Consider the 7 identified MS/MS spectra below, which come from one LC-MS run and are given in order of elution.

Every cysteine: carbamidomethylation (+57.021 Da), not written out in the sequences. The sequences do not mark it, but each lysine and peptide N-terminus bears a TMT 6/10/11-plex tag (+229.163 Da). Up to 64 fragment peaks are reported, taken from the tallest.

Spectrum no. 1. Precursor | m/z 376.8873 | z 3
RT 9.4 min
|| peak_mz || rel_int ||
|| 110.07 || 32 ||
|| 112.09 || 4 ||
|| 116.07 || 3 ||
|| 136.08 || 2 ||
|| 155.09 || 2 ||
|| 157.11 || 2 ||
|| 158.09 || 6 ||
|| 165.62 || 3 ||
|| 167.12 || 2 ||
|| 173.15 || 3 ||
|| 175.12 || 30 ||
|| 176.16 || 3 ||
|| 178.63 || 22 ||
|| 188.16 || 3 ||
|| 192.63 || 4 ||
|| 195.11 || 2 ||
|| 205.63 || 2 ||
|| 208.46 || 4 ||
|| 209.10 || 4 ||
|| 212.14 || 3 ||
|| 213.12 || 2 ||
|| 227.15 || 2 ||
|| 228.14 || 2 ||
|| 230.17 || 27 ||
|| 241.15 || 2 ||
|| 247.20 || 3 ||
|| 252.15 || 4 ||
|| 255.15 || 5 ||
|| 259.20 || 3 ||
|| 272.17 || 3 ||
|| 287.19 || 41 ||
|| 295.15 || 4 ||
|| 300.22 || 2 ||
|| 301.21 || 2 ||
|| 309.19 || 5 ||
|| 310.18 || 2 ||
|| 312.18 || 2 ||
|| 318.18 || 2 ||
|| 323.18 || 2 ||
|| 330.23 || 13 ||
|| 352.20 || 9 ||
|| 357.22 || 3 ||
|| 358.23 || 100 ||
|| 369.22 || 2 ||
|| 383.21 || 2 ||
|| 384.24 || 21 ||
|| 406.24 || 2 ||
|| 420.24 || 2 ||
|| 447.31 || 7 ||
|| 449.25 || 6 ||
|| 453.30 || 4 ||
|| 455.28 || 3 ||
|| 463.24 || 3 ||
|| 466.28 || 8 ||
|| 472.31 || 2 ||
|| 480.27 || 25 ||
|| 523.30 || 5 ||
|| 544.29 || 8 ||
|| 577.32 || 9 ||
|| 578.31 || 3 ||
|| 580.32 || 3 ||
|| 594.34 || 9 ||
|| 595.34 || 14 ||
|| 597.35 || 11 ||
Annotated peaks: [(110.07, "imm(H)"), (112.09, "imm(R-NH3)"), (157.11, "y1-H2O"), (158.09, "y1-NH3"), (167.12, "int PP-CO"), (175.12, "y1"), (195.11, "int PP"), (209.10, "int AH"), (230.17, "whole tag"), (295.15, "y2-NH3"), (312.18, "y2"), (330.23, "a1"), (358.23, "b1"), (383.21, "y3"), (455.28, "b2"), (463.24, "y4-NH3"), (480.27, "y4"), (577.32, "y5")]
Top hit: QPPPPAHR
Assignment confidence: 99%
Modifications: only the fixed ones | Order not shown by the fragments: none

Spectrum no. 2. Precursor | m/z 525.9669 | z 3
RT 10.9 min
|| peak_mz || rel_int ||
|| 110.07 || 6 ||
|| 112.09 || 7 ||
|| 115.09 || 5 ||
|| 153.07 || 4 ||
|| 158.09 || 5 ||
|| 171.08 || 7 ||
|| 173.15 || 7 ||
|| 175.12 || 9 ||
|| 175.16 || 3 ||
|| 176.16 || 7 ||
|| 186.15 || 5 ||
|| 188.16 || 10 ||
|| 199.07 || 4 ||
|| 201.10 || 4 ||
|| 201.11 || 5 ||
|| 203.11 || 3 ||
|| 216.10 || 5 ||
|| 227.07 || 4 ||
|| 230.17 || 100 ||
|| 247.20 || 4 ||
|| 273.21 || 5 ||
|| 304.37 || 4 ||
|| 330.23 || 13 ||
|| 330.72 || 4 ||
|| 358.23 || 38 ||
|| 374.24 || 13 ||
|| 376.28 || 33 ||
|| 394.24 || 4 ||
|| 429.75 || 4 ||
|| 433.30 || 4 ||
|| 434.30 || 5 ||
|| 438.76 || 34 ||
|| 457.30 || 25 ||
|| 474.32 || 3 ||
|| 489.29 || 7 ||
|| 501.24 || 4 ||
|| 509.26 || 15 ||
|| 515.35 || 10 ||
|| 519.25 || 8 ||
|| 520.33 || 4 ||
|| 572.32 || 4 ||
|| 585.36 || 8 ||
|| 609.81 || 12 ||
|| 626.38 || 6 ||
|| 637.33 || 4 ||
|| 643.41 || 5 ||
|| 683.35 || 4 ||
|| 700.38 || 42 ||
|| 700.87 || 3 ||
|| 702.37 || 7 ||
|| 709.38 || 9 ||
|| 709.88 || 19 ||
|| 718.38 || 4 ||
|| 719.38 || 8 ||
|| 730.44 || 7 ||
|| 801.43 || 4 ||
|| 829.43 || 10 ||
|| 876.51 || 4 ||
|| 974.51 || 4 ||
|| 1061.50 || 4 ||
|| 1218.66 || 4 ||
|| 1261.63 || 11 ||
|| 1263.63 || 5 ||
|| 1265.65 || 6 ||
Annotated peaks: [(112.09, "imm(R-NH3)"), (216.10, "int SQ"), (230.17, "whole tag"), (330.23, "a1"), (330.72, "y3²⁺"), (358.23, "b1"), (374.24, "y4²⁺"), (376.28, "y1"), (429.75, "y5-H2O²⁺"), (438.76, "y5²⁺"), (457.30, "b2"), (501.24, "int ESQR"), (515.35, "y2-NH3"), (585.36, "b3"), (643.41, "y3-NH3"), (683.35, "b4-NH3"), (700.38, "b4"), (730.44, "y4-NH3"), (801.43, "a5"), (829.43, "b5"), (876.51, "y5"), (974.51, "y6-NH3"), (1218.66, "y8")]
Top hit: QVQDESQRK
Assignment confidence: 99%
Modifications: only the fixed ones | Order not shown by the fragments: Q7-R8

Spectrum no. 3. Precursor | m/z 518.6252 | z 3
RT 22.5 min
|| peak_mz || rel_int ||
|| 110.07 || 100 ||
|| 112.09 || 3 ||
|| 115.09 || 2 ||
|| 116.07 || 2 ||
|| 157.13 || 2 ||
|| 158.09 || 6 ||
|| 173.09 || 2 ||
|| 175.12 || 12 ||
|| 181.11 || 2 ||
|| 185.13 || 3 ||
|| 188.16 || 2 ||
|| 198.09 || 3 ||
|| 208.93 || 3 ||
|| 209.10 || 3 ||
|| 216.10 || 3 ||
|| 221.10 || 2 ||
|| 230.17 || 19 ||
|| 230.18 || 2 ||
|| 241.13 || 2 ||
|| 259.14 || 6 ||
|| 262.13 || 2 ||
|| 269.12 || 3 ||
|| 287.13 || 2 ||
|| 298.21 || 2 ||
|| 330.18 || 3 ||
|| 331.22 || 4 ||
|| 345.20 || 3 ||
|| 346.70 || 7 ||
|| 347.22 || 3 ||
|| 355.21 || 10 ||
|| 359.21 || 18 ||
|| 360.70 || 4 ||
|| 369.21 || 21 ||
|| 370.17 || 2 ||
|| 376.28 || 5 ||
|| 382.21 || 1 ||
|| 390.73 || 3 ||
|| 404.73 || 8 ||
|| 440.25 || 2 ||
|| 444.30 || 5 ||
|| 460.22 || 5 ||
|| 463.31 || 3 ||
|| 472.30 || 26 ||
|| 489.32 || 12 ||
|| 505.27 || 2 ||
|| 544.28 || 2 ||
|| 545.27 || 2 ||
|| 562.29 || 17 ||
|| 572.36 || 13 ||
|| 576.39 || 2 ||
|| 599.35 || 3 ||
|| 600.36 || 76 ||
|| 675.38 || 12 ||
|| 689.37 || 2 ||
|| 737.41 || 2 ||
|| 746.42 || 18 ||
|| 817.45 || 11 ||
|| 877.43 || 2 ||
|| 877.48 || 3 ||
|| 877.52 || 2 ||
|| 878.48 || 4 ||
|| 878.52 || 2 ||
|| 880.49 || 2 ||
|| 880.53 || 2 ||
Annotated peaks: [(110.07, "imm(H)"), (112.09, "imm(R-NH3)"), (157.13, "int AL-CO"), (158.09, "y1-NH3"), (173.09, "int TA"), (175.12, "y1"), (181.11, "int HA-CO"), (185.13, "int AL"), (198.09, "int GGT-H2O"), (209.10, "int HA"), (216.10, "int GGT"), (230.17, "whole tag"), (259.14, "y2-NH3"), (287.13, "int GGTA"), (330.18, "y3-NH3"), (331.22, "a1"), (359.21, "b1"), (360.70, "b4-NH3²⁺"), (369.21, "b4²⁺"), (404.73, "b5²⁺"), (440.25, "b6²⁺"), (444.30, "a2"), (472.30, "b2"), (505.27, "y5"), (544.28, "y6-H2O"), (545.27, "y6-NH3"), (562.29, "y6"), (572.36, "a3"), (600.36, "b3"), (675.38, "y7"), (737.41, "b4"), (746.42, "y8"), (817.45, "y9")]
Top hit: ELQHAALGGTATR
Assignment confidence: 99%
Modifications: only the fixed ones | Order not shown by the fragments: G9-T12

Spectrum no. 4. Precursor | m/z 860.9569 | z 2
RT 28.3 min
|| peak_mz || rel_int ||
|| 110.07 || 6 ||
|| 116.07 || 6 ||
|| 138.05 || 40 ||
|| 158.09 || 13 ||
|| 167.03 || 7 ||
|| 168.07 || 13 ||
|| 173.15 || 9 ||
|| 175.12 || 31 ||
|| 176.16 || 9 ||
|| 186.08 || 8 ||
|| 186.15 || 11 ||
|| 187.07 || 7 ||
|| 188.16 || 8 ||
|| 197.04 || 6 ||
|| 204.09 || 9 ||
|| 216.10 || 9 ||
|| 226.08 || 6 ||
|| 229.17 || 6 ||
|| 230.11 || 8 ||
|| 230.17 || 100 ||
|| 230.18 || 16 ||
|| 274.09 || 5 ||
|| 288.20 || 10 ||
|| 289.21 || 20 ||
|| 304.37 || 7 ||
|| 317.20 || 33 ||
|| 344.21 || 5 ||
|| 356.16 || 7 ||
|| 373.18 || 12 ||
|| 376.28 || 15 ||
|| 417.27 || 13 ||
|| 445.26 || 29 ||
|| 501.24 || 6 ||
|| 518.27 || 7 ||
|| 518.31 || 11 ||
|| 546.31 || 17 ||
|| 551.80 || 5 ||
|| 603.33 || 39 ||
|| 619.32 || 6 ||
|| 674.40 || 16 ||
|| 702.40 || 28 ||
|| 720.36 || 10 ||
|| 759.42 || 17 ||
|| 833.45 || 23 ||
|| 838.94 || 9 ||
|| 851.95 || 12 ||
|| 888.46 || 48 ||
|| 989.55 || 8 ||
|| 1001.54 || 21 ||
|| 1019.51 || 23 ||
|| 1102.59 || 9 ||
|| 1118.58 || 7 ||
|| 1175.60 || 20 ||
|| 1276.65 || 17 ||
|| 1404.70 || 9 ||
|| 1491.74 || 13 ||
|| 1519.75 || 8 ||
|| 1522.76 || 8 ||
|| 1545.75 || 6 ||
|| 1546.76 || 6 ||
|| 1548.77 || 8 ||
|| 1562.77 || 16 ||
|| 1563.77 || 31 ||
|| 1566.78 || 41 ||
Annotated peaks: [(158.09, "y1-NH3"), (175.12, "y1"), (187.07, "int GE"), (216.10, "int NT"), (230.11, "int QT"), (230.17, "whole tag"), (289.21, "a1"), (317.20, "b1"), (373.18, "y3-NH3"), (417.27, "a2"), (445.26, "b2"), (501.24, "y4-NH3"), (518.27, "y4"), (518.31, "a3"), (546.31, "b3"), (603.33, "b4"), (619.32, "y5"), (674.40, "a5"), (702.40, "b5"), (720.36, "y6"), (759.42, "b6"), (833.45, "y7"), (851.95, "precursor-H2O²⁺"), (888.46, "b7"), (1001.54, "b8"), (1019.51, "y9"), (1102.59, "b9"), (1118.58, "y10"), (1175.60, "y11"), (1276.65, "y12"), (1404.70, "y13")]
Top hit: SQTGVGELTTQNTR
Assignment confidence: 99%
Modifications: only the fixed ones | Order not shown by the fragments: Q11-T13

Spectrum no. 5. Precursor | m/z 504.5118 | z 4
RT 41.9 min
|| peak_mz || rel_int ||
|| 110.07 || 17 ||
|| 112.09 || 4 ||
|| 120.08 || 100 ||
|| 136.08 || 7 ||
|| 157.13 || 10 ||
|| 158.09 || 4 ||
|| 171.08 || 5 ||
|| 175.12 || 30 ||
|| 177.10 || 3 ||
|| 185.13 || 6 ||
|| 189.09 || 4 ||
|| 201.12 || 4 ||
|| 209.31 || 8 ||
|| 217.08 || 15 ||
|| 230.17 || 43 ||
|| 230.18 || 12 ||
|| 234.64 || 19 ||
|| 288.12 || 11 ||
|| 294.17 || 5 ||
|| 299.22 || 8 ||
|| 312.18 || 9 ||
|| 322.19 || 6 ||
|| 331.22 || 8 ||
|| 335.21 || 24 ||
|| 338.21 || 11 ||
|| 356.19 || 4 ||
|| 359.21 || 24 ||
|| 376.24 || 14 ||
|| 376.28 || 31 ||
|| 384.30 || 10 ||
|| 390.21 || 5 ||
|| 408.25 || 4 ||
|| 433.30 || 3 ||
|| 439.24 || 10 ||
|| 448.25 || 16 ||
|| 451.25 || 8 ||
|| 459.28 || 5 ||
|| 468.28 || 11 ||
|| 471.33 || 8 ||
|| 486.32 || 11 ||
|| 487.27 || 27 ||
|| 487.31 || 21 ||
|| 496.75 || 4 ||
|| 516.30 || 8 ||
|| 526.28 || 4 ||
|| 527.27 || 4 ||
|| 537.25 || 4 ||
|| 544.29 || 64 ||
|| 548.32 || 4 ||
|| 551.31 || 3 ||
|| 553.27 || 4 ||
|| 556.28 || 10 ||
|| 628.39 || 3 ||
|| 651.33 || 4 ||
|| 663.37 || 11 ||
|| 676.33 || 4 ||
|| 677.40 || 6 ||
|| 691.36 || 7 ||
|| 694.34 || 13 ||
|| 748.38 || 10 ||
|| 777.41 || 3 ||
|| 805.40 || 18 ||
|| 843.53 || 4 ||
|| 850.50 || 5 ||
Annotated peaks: [(110.07, "imm(H)"), (112.09, "imm(R-NH3)"), (120.08, "imm(F)"), (157.13, "int AI-CO"), (158.09, "y1-NH3"), (175.12, "y1"), (185.13, "int AI"), (189.09, "int TD-CO"), (201.12, "int VT"), (217.08, "int TD"), (230.17, "whole tag"), (234.64, "y3²⁺"), (288.12, "int TDA"), (294.17, "int HR"), (331.22, "y2"), (356.19, "y6²⁺"), (359.21, "b1"), (439.24, "y8-H2O²⁺"), (448.25, "y8²⁺"), (451.25, "y3-NH3"), (459.28, "a2"), (468.28, "y3"), (487.27, "b2"), (496.75, "y9-H2O²⁺"), (516.30, "a3"), (526.28, "b3-H2O"), (527.27, "b3-NH3"), (544.29, "b3"), (556.28, "y10²⁺"), (663.37, "a4"), (691.36, "b4"), (694.34, "y6-NH3"), (748.38, "b5"), (777.41, "a6"), (805.40, "b6")]
Top hit: EQGFGGVTDAIGADHRR
Assignment confidence: 99%
Modifications: only the fixed ones | Order not shown by the fragments: T8-D9, A10-I11, G12-D14

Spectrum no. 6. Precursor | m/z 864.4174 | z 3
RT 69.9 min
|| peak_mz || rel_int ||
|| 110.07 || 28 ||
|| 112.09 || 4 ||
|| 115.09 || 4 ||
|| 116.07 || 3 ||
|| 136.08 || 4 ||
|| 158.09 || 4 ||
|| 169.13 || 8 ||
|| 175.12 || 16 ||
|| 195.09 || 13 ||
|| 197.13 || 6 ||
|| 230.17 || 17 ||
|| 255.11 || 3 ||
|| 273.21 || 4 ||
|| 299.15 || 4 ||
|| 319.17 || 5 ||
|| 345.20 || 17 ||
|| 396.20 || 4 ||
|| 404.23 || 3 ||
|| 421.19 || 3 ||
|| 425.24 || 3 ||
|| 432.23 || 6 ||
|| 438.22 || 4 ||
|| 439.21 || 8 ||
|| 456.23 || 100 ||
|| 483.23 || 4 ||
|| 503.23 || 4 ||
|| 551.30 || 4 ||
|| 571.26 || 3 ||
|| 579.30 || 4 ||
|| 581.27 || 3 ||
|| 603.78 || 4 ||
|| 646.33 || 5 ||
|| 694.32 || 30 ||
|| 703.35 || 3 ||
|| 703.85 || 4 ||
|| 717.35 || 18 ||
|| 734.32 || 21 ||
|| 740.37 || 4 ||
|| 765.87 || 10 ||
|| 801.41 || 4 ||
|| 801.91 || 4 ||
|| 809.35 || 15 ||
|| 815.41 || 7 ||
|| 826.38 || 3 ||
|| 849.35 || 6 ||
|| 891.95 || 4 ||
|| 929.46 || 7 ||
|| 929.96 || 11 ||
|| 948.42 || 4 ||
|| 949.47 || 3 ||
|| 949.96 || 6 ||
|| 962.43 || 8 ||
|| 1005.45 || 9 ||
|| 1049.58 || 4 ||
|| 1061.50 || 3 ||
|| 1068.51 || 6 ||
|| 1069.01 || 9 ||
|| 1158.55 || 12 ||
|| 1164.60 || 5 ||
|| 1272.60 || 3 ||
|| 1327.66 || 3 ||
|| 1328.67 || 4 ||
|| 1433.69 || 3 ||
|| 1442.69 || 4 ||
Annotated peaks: [(110.07, "imm(H)"), (112.09, "imm(R-NH3)"), (136.08, "imm(Y)"), (158.09, "y1-NH3"), (169.13, "int PV-CO"), (175.12, "y1"), (195.09, "int HG"), (197.13, "int PV"), (230.17, "whole tag"), (319.17, "y3"), (345.20, "b1"), (404.23, "a2"), (425.24, "int PVLD"), (432.23, "b2"), (438.22, "y4-H2O"), (439.21, "y4-NH3"), (456.23, "y4"), (483.23, "b6²⁺"), (503.23, "b7-NH3²⁺"), (551.30, "a3"), (571.26, "y5"), (579.30, "b3"), (603.78, "b9²⁺"), (694.32, "b4"), (717.35, "b11²⁺"), (734.32, "y6"), (765.87, "b12²⁺"), (809.35, "b5"), (815.41, "b13²⁺"), (849.35, "y7"), (891.95, "y16²⁺"), (929.46, "b15²⁺"), (929.96, "b15²⁺ iso1"), (948.42, "b6-NH3"), (962.43, "y8"), (1005.45, "b7-NH3"), (1061.50, "y9"), (1068.51, "b17²⁺"), (1069.01, "b17²⁺ iso1"), (1158.55, "y10"), (1272.60, "y11"), (1433.69, "b11")]
Top hit: DSFDDRGPSLNPVLDYDHGSR
Assignment confidence: 99%
Modifications: only the fixed ones | Order not shown by the fragments: G7-S9, G19-S20

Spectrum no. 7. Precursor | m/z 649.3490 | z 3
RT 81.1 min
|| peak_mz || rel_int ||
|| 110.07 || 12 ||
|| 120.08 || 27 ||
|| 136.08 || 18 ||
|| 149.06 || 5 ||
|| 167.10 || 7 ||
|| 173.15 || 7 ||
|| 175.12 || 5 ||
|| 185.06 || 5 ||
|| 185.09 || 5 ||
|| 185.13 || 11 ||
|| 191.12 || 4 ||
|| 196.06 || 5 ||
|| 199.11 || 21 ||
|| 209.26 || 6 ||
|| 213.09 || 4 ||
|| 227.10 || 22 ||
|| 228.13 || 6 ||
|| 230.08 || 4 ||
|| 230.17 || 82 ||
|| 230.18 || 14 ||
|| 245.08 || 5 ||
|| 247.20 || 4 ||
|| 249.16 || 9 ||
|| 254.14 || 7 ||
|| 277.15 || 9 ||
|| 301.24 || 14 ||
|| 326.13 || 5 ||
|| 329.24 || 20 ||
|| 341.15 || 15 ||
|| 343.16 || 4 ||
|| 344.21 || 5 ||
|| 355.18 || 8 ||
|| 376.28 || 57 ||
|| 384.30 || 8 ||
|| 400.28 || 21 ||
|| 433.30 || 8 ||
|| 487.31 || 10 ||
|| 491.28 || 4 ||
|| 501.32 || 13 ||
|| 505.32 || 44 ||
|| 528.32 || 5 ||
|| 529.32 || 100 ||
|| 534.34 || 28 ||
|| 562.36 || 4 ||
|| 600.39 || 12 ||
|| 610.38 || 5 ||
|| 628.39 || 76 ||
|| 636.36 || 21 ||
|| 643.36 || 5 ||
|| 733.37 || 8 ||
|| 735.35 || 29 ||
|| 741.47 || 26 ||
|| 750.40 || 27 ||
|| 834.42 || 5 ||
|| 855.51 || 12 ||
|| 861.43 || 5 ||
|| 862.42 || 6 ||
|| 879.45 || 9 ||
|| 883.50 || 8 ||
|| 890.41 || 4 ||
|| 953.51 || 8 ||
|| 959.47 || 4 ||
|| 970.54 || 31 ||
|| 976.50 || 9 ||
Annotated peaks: [(185.09, "int DP-CO"), (199.11, "int PE-CO"), (213.09, "int DP"), (227.10, "int PE"), (228.13, "int LN"), (230.08, "int ND"), (230.17, "whole tag"), (301.24, "a1"), (329.24, "b1"), (341.15, "int PEN"), (343.16, "int LND"), (376.28, "y1"), (400.28, "b2"), (487.31, "y2-H2O"), (501.32, "a3"), (505.32, "y2"), (529.32, "b3"), (600.39, "a4"), (610.38, "b4-H2O"), (628.39, "b4"), (636.36, "y3"), (733.37, "y4-NH3"), (741.47, "b5"), (750.40, "y4"), (855.51, "b6"), (861.43, "y5-H2O"), (862.42, "y5-NH3"), (879.45, "y5"), (953.51, "b7-NH3"), (959.47, "y6-NH3"), (970.54, "b7"), (976.50, "y6")]
Top hit: VAEVLNDPENMEK
Assignment confidence: 99%
Modifications: only the fixed ones | Order not shown by the fragments: none

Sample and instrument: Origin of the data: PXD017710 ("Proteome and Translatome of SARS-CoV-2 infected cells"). Organism of origin: Homo sapiens. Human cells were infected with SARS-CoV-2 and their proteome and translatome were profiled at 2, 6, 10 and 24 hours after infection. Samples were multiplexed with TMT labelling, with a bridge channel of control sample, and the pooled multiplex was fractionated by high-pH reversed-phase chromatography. Recorded for this sample: run type: fraction series; material: cells; fraction: 3. Proteins were proteolysed with trypsin. Instrument = Q Exactive HF; fragmentation = HCD.